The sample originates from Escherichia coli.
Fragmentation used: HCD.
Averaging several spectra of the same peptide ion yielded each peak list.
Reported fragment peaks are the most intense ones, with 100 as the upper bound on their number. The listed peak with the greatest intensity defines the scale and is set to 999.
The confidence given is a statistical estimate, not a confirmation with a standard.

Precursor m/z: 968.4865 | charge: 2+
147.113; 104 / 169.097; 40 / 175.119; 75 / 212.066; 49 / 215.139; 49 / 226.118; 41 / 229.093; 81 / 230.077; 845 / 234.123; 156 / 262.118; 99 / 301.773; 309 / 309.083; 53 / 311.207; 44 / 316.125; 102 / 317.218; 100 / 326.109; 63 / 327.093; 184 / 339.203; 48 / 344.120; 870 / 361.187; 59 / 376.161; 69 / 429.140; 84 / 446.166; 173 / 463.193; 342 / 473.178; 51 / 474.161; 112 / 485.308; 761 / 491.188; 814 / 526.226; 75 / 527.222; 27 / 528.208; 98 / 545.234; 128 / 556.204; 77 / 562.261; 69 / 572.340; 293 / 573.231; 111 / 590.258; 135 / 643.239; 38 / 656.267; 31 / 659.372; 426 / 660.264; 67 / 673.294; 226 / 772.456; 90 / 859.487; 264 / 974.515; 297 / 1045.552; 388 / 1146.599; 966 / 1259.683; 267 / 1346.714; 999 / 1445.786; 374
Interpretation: DNNFVSITADSISSPAGLK
Probability: 99%
Could also be: nothing close
Modifications: none | Chemical formula: C83H134N22O31 | Theoretical neutral mass: 1934.9585 Da | Backbone bonds with an ion: 15 of 18 | Order not shown by the fragments: D1-N2, P15-A16, G17-L18
What each peak is: 147.113 [y_1], 169.097 [PA internal], 212.066 [b_2-18], 215.139 [IT internal], 226.118 [PAG internal], 229.093 [NN internal], 230.077 [b_2], 234.123 [NF-28 internal], 262.118 [NF internal], 316.125 [a_3], 317.218 [y_3], 326.109 [b_3-18], 327.093 [b_3-17], 339.203 [PAGL internal], 344.120 [b_3], 361.187 [NFV internal], 376.161 [NNF internal], 463.193 [a_4], 473.178 [b_4-18], 474.161 [b_4-17], 485.308 [y_5], 491.188 [b_4], 562.261 [a_5], 572.340 [y_6], 573.231 [b_5-17], 590.258 [b_5], 659.372 [y_7], 660.264 [b_6-17], 772.456 [y_8], 859.487 [y_9], 974.515 [y_10], 1045.552 [y_11], 1146.599 [y_12], 1259.683 [y_13], 1346.714 [y_14], 1445.786 [y_15]